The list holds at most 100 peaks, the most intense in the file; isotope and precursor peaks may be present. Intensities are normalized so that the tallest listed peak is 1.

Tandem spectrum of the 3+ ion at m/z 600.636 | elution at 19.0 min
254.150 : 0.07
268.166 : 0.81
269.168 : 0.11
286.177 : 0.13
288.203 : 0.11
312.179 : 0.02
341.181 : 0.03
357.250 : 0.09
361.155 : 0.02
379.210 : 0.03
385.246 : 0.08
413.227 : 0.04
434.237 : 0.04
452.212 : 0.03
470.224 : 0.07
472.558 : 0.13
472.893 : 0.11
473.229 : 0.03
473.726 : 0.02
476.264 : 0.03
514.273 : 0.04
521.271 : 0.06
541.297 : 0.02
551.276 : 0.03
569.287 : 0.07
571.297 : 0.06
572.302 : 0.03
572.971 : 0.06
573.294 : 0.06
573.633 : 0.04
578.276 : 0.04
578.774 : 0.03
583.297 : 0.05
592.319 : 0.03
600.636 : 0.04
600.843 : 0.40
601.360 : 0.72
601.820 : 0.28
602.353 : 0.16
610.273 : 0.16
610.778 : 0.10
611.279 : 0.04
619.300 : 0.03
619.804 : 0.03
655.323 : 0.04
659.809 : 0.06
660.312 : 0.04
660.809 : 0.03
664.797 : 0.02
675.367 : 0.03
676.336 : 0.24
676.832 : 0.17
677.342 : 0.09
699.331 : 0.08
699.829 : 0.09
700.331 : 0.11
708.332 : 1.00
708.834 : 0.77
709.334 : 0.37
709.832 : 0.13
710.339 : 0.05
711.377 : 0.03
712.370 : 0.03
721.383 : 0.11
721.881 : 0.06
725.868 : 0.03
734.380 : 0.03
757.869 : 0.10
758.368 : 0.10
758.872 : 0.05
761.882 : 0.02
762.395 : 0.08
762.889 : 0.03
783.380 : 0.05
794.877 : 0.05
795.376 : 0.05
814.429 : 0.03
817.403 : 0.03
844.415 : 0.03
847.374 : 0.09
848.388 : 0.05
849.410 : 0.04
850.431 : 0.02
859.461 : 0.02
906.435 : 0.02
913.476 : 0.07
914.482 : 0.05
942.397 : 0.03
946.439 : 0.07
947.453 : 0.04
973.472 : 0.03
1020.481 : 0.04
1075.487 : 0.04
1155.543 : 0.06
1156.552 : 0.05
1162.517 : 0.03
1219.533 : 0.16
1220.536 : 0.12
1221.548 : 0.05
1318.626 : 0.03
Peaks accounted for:
312.179,y2
413.227,y3
514.273,y4
571.297,y5
700.331,y6
847.374,y7
946.439,y8
1075.487,y9
1162.517,y10
1219.533,y11
610.273,y11 2+
1318.626,y12
659.809,y12 2+
708.332,y13 2+
757.869,y14 2+
286.177,b3
385.246,b4
783.380,y7-CH4SO
1155.543,y11-CH4SO
578.276,y11-CH4SO 2+
676.336,y13-CH4SO 2+
699.331,y13-H2O 2+
699.829,y13-NH3 2+
725.868,y14-CH4SO 2+
268.166,b3-H2O
357.250,a4
600.636,precursor 3+
254.150,internal PVG
341.181,internal PVGS
470.224,internal PVGSE
269.168,b3-H2O 13C
572.302,y5 13C
578.774,y11-CH4SO 2+ 13C
610.778,y11 2+ 13C
611.279,y11 2+ 13C2
660.312,y12 2+ 13C
660.809,y12 2+ 13C2
676.832,y13-CH4SO 2+ 13C
708.834,y13 2+ 13C
709.334,y13 2+ 13C2
709.832,y13 2+ 13C3
758.368,y14 2+ 13C
758.872,y14 2+ 13C2
1156.552,y11-CH4SO 13C
1220.536,y11 13C
1221.548,y11 13C2
Proposed sequence: ATLVPVGSEVM[Oxidation]EGTTHR (99%)
Calculated mass: 1798.8883 Da
Intensity explained: 62%
Bonds covered: 13 of 16
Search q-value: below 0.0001
Organism: Myxococcus xanthus

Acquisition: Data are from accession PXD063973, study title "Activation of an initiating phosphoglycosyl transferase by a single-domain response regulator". The origin of the sample is Myxococcus xanthus DK 1622. Sample details: strain: DK1622 background; material: cells. Proteins were subjected to digestion with trypsin. Mass spectrometer Orbitrap Exploris 480, fragmentation HCD.